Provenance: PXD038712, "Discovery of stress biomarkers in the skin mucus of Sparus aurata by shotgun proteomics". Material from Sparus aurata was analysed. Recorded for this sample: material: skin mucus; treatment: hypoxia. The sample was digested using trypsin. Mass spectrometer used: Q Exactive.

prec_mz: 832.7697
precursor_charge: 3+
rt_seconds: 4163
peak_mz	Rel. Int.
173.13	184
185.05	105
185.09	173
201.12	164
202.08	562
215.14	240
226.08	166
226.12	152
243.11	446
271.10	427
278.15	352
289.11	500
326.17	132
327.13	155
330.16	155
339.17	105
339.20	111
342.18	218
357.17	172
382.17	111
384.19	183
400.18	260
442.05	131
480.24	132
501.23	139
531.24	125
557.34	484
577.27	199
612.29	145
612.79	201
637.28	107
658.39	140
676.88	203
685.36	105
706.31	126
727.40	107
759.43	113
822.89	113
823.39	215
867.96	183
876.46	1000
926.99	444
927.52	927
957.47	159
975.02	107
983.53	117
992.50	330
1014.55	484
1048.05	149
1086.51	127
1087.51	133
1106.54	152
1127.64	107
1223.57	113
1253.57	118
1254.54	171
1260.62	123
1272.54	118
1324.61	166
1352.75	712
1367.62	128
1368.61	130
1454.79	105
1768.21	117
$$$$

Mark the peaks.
[(557.34, "y5"), (658.39, "y6"), (759.43, "y7"), (927.52, "y9"), (1014.55, "y10"), (1127.64, "y11"), (1352.75, "y13"), (676.88, "y13 2+"), (727.40, "y14 2+"), (876.46, "y17 2+"), (926.99, "y18 2+"), (983.53, "y19 2+"), (1048.05, "y20 2+"), (202.08, "b2"), (289.11, "b3"), (531.24, "b5"), (975.02, "y19-NH3 2+"), (185.05, "b2-NH3"), (271.10, "b3-H2O"), (384.19, "b4-H2O"), (173.13, "int SL-CO"), (185.09, "int PS"), (201.12, "int SL"), (215.14, "int LT"), (226.12, "int PQ"), (330.16, "int SLE"), (339.20, "int PQL"), (357.17, "int SPAT"), (400.18, "int TPSN")]

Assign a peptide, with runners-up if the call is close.
SNSLELTPSNTPQLSPATTPANKK
Chance of being right: 0.99

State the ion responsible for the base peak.
The annotation at m/z 876.46 is y17 2+, which stands for the last 17 residues (PSNTPQLSPATTPANKK), charge 2+.

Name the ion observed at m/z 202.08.
Identity of m/z 202.08: b2 - the first 2 residues (SN), charge 1+.